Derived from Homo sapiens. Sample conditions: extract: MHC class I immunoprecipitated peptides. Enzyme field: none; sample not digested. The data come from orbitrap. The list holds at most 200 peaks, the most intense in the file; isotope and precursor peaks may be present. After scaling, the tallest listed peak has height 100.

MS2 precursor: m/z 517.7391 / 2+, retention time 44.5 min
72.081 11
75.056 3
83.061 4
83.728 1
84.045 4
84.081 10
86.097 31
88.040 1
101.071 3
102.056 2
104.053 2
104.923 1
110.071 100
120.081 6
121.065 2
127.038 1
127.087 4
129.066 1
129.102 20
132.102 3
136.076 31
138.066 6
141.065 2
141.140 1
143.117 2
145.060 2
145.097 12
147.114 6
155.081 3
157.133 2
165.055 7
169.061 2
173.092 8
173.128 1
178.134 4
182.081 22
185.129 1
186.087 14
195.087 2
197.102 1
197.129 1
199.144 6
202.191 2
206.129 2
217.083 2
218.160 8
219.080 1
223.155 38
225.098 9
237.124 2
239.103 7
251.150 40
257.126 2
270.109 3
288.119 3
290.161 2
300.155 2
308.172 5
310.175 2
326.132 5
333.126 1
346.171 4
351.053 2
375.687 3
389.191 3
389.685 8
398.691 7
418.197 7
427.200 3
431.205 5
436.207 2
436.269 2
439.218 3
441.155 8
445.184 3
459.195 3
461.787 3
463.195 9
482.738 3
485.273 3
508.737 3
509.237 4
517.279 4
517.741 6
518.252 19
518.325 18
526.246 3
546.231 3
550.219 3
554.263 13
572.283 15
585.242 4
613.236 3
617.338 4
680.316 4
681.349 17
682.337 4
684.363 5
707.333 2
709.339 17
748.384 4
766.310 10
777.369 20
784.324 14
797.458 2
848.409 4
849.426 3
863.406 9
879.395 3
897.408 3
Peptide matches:
1) HLSFSHSGY - 0.99
PTMs: none; Elemental formula: C47H63N13O14; Monoisotopic mass: 1033.4617 Da; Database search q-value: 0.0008; Taxon: Homo sapiens; Observed mass: 1033.464 Da; Residues the ladder does not order: S3-F4
Ion assignments:
imm L/I	86.097
imm H	110.071
imm F	120.081
imm Y	136.076
int SG	145.060
y1	182.081
int SH-CO	197.102
a2	223.155
int SH	225.098
y2	239.103
b2	251.150
y3	326.132
b6-H2O++	346.171
b7-H2O++	389.685
b7++	398.691
b8-H2O++	418.197
b8++	427.200
y4-H2O	445.184
int SFSH	459.195
y4	463.195
parent-H2O++	508.737
parent++	517.741
y5	550.219
b5	572.283
a6	681.349
b6	709.339
y7-H2O	766.310
y7	784.324
y8-H2O	879.395
y8	897.408